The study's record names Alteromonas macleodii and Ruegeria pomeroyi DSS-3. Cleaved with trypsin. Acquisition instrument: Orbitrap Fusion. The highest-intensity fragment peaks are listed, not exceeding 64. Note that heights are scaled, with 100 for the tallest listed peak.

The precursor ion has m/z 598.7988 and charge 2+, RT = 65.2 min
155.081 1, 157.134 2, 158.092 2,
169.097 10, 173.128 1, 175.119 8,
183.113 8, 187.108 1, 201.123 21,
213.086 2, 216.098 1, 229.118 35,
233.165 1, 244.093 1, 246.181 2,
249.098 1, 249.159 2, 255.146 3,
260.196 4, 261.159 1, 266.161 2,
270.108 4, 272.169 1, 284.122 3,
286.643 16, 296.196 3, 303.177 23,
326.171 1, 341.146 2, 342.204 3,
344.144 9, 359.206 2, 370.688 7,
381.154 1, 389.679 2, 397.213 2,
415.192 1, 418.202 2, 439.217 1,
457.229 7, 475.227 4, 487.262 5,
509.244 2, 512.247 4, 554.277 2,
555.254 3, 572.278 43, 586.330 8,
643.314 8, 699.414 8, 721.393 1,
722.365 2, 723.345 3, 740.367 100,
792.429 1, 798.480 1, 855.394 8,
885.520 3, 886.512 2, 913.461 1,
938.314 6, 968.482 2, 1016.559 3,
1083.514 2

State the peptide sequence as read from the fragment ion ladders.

The precursor appears at m/z 598.7988 with charge 2+; its neutral mass is 1195.583 Da.

y-ion ladder, read starting at the C-terminus, from H2O plus a proton (19.018):
y1 175.119: +156.101 = R
y ion 303.177: +128.058 = a gap that could be Q, or A + G
y ion 418.202: +115.025 = D
y ion 475.227: +57.025 = G
y ion 572.278: +97.051 = P
y ion 643.314: +71.036 = A
y ion 740.367: +97.053 = P
y ion 855.394: +115.027 = D
y ion 968.482: +113.088 = L/I
y ion 1083.514: +115.032 = D
From the final y ion to the whole peptide (MH+): 113.08 = L/I

b fragments, read from the N-terminus, starting with one proton (1.007):
b2 229.118: +228.111 = a gap that could be D + L/I, or E + V, or M + P
b3 342.204: +113.086 = L/I
b4 457.229: +115.025 = D
b5 554.277: +97.048 = P
b7 722.365: +168.088 = a gap that could be A + P

Reading, N- to C-terminus: LDLDPAPGD<gap 128.058>R (unresolved stretches are given as masses). Mass does not tell L from I, so L stands for either.

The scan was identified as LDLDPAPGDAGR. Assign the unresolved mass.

128.058 Da is AG, whose residues add up to 128.059.
Calculated mass 1195.583 Da; observed 1195.583 Da.

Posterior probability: 99%
Fragment annotation:
155.081 → PG internal
158.092 → y1-NH3
169.097 → PA internal
175.119 → y1
201.123 → a2
213.086 → DP internal
229.118 → b2
244.093 → GDA internal
270.108 → PGD internal
284.122 → DPA internal
286.643 → y6 2+
303.177 → y3
326.171 → LDP internal
341.146 → APGD internal
342.204 → b3
344.144 → DLD internal
370.688 → y8 2+
418.202 → y4
439.217 → b4-H2O
457.229 → b4
475.227 → y5
554.277 → b5
555.254 → y6-NH3
572.278 → y6
643.314 → y7
722.365 → b7
723.345 → y8-NH3
740.367 → y8
855.394 → y9
968.482 → y10
1083.514 → y11